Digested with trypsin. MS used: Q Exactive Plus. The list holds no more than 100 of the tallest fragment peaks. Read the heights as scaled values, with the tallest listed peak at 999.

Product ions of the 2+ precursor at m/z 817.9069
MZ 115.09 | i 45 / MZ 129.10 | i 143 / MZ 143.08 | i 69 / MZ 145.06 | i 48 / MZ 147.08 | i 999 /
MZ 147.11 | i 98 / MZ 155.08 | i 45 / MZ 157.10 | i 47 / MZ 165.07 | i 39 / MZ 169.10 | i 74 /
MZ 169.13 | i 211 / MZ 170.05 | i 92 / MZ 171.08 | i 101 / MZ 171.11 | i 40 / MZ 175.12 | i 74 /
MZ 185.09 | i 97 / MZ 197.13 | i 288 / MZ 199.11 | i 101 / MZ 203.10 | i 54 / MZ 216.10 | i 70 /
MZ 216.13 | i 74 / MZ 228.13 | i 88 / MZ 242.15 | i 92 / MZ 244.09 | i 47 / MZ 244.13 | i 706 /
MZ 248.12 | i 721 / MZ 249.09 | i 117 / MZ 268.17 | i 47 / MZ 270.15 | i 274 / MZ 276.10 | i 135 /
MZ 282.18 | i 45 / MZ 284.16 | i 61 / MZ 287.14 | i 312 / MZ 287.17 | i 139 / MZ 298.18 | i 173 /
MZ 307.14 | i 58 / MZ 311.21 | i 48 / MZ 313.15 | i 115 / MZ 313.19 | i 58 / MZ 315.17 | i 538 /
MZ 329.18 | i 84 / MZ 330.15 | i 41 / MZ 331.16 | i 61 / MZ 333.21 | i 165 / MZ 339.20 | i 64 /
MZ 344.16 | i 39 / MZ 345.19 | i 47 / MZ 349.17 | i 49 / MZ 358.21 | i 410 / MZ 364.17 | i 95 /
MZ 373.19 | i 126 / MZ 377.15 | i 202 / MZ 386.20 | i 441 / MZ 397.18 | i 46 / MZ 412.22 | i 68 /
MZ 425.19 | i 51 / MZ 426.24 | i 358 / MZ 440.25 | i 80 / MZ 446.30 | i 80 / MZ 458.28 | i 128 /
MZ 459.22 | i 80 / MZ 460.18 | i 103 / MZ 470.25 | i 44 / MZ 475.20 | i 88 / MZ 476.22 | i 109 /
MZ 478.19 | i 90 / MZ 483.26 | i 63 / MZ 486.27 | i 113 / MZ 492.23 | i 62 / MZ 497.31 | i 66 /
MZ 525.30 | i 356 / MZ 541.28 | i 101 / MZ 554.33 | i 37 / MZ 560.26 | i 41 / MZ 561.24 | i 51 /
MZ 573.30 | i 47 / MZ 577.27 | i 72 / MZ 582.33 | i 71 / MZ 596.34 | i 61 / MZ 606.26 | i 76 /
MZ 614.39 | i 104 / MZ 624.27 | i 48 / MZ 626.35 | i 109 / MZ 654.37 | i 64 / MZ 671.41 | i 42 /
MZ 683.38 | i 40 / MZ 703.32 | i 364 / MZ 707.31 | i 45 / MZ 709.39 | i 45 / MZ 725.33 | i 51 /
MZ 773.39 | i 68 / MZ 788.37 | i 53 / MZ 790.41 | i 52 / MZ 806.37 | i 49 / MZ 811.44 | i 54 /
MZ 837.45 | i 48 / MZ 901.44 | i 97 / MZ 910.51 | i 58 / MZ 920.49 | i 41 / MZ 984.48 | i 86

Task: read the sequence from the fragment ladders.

The precursor appears at m/z 817.9069 with charge 2+; its neutral mass is 1633.799 Da.

y ladder, read from the C-terminal end, beginning with water plus a proton (19.018):
y1 147.08: +128.06 = Q
y2 248.12: +101.04 = T
y3 349.17: +101.05 = T
y5 624.27: +275.10 = a mass that would fit M(+15.99) + Q
y6 725.33: +101.06 = T
MH+ - last y ion: 909.48 = a gap, left open

Reading from the N-terminal end, the b series starts at a proton (1.007):
b2 145.06: +144.05 = a mass that would fit G + S
b3 244.13: +99.07 = V
b4 315.17: +71.04 = A
b5 386.20: +71.03 = A
b6 483.26: +97.06 = P
b7 582.33: +99.07 = V
b8 683.38: +101.05 = T
b9 811.44: +128.06 = Q
b10 910.51: +99.07 = V

What the steps support is [144.05 Da]VAAPVTQVT[275.10 Da]TTQ; they leave the rest open.

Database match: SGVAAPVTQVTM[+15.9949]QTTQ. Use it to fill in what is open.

SG accounts for the 144.05 gap (calc. 144.053).
M[+15.9949]Q accounts for the 275.10 gap (calc. 275.094).
Total: 1633.798 Da calculated, 1633.799 Da from the precursor.

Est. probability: 99%
Assigned peaks: y1 (147.08); y2 (248.12); b3 (244.13); b4 (315.17); b5 (386.20); a5 (358.21); int PVTQ (426.24); int PVTQV (525.30); int TM[+15.9949]Q (377.15); int PVT (298.18); a4 (287.17); int QVTM[+15.9949] (476.22); int PVTQVT (626.35); int VAA (242.15); int GVA (228.13); int VTQ (329.18); y4-H2O (459.22); y5-H2O (606.26); a3 (216.13); b7 (582.33); int VAAP (339.20); b6 (483.26); y3-H2O (331.16); b10 (910.51); b9 (811.44); y6 (725.33); y7-H2O (806.37); y3 (349.17); b2 (145.06); y5 (624.27); int APV (268.17); y6-H2O (707.31); b8 (683.38); a7 (554.33)